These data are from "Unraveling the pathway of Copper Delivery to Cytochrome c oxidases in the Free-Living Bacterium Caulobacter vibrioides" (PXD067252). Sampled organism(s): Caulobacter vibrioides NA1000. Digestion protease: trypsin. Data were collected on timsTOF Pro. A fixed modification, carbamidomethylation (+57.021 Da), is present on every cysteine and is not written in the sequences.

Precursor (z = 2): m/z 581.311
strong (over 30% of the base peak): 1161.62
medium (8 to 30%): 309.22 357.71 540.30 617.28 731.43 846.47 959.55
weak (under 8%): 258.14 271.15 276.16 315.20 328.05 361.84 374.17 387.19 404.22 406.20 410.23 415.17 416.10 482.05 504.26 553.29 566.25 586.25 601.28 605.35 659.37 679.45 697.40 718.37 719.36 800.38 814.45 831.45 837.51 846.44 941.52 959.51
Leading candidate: AMLDKVVEEK [99%]
Theoretical neutral mass: 1160.6111 Da
Share of listed intensity explained: 53%
Cleavages seen: 5 of 9
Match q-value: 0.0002
Protein: Methionine synthase (CCNA_02221, A0A0H3CA50)
Residues: 641-650
Protein's organism: Caulobacter vibrioides
Precursor neutral mass: 1160.607 Da
Order not shown by the fragments: A1-M2, K5-V6, V7-E8, E9-K10
Annotation:
- y2-18, 258.14
- b5-18^2, 271.15
- y2, 276.16
- y6-17^2, 357.71
- y3-18, 387.19
- y4, 504.26
- y6, 731.43
- y7, 846.47
- y8-18, 941.52
- y8, 959.55
- precursor, 1161.62